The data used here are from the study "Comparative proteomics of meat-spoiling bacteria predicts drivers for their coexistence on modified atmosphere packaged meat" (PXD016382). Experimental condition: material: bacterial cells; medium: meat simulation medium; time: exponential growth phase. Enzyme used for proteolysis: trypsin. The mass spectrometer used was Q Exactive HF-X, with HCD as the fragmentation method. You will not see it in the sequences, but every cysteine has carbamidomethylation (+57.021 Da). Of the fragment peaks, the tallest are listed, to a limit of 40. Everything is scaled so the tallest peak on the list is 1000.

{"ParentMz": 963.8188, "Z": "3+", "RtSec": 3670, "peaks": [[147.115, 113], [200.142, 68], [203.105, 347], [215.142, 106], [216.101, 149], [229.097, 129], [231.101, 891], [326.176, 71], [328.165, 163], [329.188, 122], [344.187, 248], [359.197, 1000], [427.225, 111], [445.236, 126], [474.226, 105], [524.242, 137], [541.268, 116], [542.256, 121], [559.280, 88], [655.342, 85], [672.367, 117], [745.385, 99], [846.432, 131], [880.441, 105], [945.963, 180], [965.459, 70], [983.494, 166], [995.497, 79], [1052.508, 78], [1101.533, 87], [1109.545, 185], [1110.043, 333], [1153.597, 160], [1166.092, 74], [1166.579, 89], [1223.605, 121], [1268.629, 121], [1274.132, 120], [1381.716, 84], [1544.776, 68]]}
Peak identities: 147.115 y1 +K | 359.197 y3 +PD | 474.226 y4 +D | 745.385 y7 +GTL | 846.432 y8 +T | 983.494 y9 +H | 1153.597 y11 +GL | 1268.629 y12 +D | 1381.716 y13 +L | 1544.776 y14 +Y | 880.441 y16(2+) +SQ | 945.963 y17(2+) +M | 995.497 y18(2+) +V | 1109.545 y20(2+) +NN | 1166.092 y21(2+) +I | 231.101 b2 +TE | 344.187 b3 +L | 445.236 b4 +T | 559.280 b5 +N | 672.367 b6 +I | 326.176 b3-18 | 427.225 b4-18 | 541.268 b5-18 | 542.256 b5-17 | 655.342 b6-17 | 203.105 a2 | 215.142 int. LT | 216.101 int. TN | 229.097 int. NN | 328.165 int. NNV | 329.188 int. LTN | 1110.043 y20(2+) 13C
Match: TELTNINNVMSQYLDGLHTGTLDPDK, almost certain
Chemical formula: C123H197N33O45S | Calculated monoisotopic mass: 2888.3862 Da | Mass error: +16.7 ppm | Backbone bonds with an ion: 18 of 25 | Measured neutral mass: 2888.435 Da | Order not fixed by the main ion series: T1-E2, S11-Q12, G16-L17, G20-L22, P24-D25